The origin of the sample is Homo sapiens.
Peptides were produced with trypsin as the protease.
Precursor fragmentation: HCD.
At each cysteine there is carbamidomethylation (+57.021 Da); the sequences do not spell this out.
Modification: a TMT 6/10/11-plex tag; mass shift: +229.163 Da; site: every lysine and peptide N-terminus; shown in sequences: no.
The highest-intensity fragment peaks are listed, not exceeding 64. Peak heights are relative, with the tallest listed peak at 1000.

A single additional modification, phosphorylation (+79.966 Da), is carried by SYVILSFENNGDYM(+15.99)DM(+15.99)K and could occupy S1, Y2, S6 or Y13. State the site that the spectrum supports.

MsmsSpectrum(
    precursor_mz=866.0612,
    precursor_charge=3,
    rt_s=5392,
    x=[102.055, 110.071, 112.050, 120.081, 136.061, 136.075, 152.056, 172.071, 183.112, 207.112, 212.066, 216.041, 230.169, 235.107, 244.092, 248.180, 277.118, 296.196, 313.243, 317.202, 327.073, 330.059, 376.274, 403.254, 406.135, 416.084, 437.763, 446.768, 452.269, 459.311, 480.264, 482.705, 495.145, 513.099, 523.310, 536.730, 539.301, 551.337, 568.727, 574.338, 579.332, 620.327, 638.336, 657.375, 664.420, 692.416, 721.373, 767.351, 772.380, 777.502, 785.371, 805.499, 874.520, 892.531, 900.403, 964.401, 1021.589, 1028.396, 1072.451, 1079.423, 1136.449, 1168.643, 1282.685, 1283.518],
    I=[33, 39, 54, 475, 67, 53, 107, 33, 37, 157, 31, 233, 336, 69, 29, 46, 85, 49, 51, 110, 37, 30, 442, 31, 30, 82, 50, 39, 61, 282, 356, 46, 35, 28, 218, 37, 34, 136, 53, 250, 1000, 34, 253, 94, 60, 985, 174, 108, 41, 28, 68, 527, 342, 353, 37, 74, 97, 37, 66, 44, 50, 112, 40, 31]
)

Y13 is the modified position, so the peptide reads SYVILSFENNGDY(+79.97)M(+15.99)DM(+15.99)K. Modification at Y13 explains b6 at 892.531, b8 at 1168.643 and b9 at 1282.685; modification at S6 does not. Y13 accounts for b3 at 579.332, b4 at 692.416 and b5 at 805.499, which Y2 cannot do. What is seen for b3 at 579.332, b4 at 692.416 and b5 at 805.499 fits Y13 and does not fit S1.

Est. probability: 99%
Ions assigned: 102.055 E immonium | 120.081 F immonium | 136.075 Y immonium | 172.071 NG internal | 207.112 SF-CO internal | 216.041 Y(ph) immonium | 230.169 cleaved tag | 235.107 SF internal | 244.092 EN internal | 277.118 FE internal | 317.202 b1 | 376.274 y1 | 416.084 GDY(+79.97) internal | 452.269 a2 | 459.311 y2-CH4SO | 480.264 b2 | 523.310 y2 | 551.337 a3 | 574.338 y3-CH4SO | 579.332 b3 | 620.327 y3-H2O | 638.336 y3 | 664.420 a4 | 692.416 b4 | 721.373 y4-CH4SO | 777.502 a5 | 785.371 y4 | 805.499 b5 | 874.520 b6-H2O | 892.531 b6 | 964.401 y5-CH4SO | 1021.589 b7-H2O | 1028.396 y5 | 1079.423 y6-CH4SO | 1136.449 y7-CH4SO | 1168.643 b8 | 1282.685 b9